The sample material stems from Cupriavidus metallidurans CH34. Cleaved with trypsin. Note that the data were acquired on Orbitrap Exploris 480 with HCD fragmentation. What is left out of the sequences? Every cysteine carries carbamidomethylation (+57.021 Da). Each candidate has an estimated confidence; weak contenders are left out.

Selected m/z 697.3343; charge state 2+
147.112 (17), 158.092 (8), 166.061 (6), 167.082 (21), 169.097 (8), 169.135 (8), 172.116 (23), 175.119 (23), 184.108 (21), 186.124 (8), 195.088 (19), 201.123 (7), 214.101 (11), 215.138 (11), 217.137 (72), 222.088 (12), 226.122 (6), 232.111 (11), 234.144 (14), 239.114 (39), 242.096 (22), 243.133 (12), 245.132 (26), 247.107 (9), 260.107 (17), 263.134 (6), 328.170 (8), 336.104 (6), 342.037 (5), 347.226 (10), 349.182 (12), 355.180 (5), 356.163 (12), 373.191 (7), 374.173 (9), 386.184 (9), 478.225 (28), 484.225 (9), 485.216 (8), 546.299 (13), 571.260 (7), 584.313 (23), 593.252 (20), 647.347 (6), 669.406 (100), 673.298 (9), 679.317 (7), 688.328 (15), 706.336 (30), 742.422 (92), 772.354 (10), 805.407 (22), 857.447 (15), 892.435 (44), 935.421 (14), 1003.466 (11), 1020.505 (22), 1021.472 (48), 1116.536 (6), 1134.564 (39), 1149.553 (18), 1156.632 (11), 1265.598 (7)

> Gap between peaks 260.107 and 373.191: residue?
The observed gap, 113.084, agrees with the residue mass of leucine or isoleucine (L/I), 113.084.

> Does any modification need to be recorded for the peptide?
Nope.

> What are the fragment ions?
y1+ +R 175.119
y3+ +SS 349.182
y4+ +E 478.225
y5+ +D 593.252
y6+ +L 706.336
y7+ +V 805.407
y8+ +S 892.435
y9+ +E 1021.472
y10+ +I 1134.564
y11+ +M 1265.598
b2+ +QM 260.107
b3+ +I 373.191
b6+ +ESV 688.328
y1-NH3+ 158.092
y9-H2O+ 1003.466
y10-H2O+ 1116.536
b2-H2O+ 242.096
b3-H2O+ 355.180
b3-NH3+ 356.163
b4-H2O+ 484.225
b5-H2O+ 571.260
a2+ 232.111

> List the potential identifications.
QMIESVLDESSR
Confidence in the match: 99%
Looks chimeric with: MIEYDPVAAASAR (2+, m/z 697.34): b2+ 245.132, b3+ 374.173, y6+ 546.299, y8+ 742.422, y9+ 857.447, y10+ 1020.505, y11+ 1149.553